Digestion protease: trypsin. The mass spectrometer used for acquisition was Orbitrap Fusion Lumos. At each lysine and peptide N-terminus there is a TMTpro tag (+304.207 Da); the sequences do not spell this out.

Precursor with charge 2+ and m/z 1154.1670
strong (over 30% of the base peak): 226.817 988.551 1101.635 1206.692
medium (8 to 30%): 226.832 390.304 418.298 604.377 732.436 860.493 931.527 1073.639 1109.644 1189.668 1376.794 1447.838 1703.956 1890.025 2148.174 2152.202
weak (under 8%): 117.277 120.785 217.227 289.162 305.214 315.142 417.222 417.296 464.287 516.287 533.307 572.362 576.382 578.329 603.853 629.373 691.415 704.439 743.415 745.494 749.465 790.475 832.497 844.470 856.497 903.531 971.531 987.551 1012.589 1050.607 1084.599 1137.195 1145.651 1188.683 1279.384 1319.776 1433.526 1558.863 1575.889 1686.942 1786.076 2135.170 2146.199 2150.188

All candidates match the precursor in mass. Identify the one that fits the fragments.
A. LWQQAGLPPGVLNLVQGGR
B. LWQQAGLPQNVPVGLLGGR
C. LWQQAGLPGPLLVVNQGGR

The answer is A.

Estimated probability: 99%
Peaks accounted for:
* 289.162 = y3
* 417.222 = y4
* 516.287 = y5
* 629.373 = y6
* 743.415 = y7
* 856.497 = y8
* 1012.589 = y10
* 1109.644 = y11
* 1206.692 = y12
* 603.853 = y12^2
* 1319.776 = y13
* 1376.794 = y14
* 1447.838 = y15
* 1575.889 = y16
* 1703.956 = y17
* 1890.025 = y18
* 418.298 = b1
* 604.377 = b2
* 732.436 = b3
* 860.493 = b4
* 931.527 = b5
* 988.551 = b6
* 1101.635 = b7
* 1189.668 = y12-17
* 1558.863 = y16-17
* 971.531 = b6-17
* 1084.599 = b7-17
* 390.304 = a1
* 576.382 = a2
* 704.439 = a3
* 832.497 = a4
* 903.531 = a5
* 1073.639 = a7
* 1145.651 = prec-17^2
* 315.142 = internal WQ
* 464.287 = internal PPGVL
* 578.329 = internal PPGVLN
* 305.214 = cleaved tag